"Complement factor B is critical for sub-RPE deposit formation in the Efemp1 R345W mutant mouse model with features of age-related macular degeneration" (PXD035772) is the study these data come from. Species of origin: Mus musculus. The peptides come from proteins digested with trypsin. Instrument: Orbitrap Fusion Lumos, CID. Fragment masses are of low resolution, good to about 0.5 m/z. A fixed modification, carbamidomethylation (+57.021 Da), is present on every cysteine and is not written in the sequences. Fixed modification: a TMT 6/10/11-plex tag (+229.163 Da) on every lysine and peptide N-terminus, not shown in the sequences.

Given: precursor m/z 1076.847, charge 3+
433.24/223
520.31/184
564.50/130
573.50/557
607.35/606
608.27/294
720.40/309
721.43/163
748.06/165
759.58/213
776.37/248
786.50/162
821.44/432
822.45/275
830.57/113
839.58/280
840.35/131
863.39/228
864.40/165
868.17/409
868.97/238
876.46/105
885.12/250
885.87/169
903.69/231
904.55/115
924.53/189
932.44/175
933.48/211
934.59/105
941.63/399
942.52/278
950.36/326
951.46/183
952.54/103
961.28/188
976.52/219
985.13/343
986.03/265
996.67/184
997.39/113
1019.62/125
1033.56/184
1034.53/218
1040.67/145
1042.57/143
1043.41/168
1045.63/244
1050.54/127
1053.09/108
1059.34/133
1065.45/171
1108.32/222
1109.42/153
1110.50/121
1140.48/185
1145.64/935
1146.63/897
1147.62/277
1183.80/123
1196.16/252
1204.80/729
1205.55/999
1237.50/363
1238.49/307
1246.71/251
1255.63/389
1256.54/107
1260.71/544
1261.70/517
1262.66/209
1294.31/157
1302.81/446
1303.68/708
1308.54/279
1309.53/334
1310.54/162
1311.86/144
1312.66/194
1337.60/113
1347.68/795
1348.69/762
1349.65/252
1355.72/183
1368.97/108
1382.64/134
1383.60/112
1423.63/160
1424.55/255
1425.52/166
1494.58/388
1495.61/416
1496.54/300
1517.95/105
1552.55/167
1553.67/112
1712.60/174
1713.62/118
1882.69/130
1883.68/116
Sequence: EEDM[+15.9949]LSGTEADAGCGLSDPNLTLSSGK
How sure: very strong, 99%
PTMs: oxidation on M4 | Chemical formula: C126[13C]8H220N32[15N]2O53S2 | Monoisotopic mass: 3227.5215 Da | Matched intensity: 54% | Protein: Leucine-rich repeat-containing protein 47 (Lrrc47, Q505F5) | Location: 514-540
Matched peaks: 433.24 [y2] | 520.31 [y3] | 573.50 [y9^2+] | 607.35 [y4] | 608.27 [y4 iso1] | 720.40 [y5] | 721.43 [y5 iso1] | 759.58 [y13^2+] | 776.37 [b13^2+] | 821.44 [y6] | 822.45 [y6 iso1] | 830.57 [y14-18^2+] | 839.58 [y14^2+] | 863.39 [b5] | 868.17 [y15^2+] | 885.12 [b15^2+] | 903.69 [y16^2+] | 932.44 [b16-18^2+ or b6-18] | 941.63 [b16^2+] | 950.36 [b6] | 951.46 [b6 iso1] | 961.28 [y17^2+] | 985.13 [b17^2+] | 996.67 [y18^2+] | 1033.56 [b18-18^2+] | 1042.57 [b18^2+] | 1140.48 [y21^2+] | 1145.64 [y9] | 1183.80 [y22^2+] | 1204.80 [b21^2+] | 1237.50 [b9] | 1238.49 [b9 iso1] | 1260.71 [y10] | 1261.70 [y10 iso1] | 1302.81 [b23-18^2+] | 1308.54 [b10] | 1311.86 [b23^2+] | 1347.68 [y11] | 1348.69 [y11 iso1] | 1423.63 [b11] | 1494.58 [b12] | 1495.61 [b12 iso1]